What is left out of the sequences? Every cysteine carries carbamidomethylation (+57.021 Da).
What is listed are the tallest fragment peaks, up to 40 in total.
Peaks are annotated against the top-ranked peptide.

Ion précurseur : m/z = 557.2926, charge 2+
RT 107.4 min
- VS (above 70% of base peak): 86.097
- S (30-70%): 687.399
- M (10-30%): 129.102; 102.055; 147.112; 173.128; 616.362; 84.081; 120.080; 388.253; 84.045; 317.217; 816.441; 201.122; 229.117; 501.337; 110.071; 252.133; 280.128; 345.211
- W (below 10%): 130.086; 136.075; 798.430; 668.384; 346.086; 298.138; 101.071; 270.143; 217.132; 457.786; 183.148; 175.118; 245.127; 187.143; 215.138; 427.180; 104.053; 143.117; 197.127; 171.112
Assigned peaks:
- y(1), 147.11
- y(3), 317.22
- y(4), 388.25
- y(5), 501.34
- y(6), 616.36
- y(7), 687.40
- y(8), 816.44
- b(3), 298.14
- b(4), 427.18
- y(1)-H2O, 129.10
- y(1)-NH3, 130.09
- y(8)-H2O, 798.43
- b(3)-H2O, 280.13
- a(1), 84.05
- a(3), 270.14
- int. GL-CO, 143.12
- int. GL, 171.11
- int. VE-CO, 201.12
- int. VE, 229.12
- immonium K-NH3, 84.08
- immonium L/I, 86.10
- immonium Q, 101.07
- immonium E, 102.06
Best candidate: [-17.0265]-QSVEADIAGLK
Match confidence: almost certain
Mass error: -0.6 ppm
Intensity explained: 72%
Cleavages seen: 7 of 10
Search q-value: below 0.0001
Order not fixed by the main ion series: Q1-V3, G9-L10

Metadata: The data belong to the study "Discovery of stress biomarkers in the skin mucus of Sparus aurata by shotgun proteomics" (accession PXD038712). Species sampled: Sparus aurata. Experimental condition: material: skin mucus; treatment: hypoxia. The sample was digested using trypsin. Acquisition was done on Q Exactive.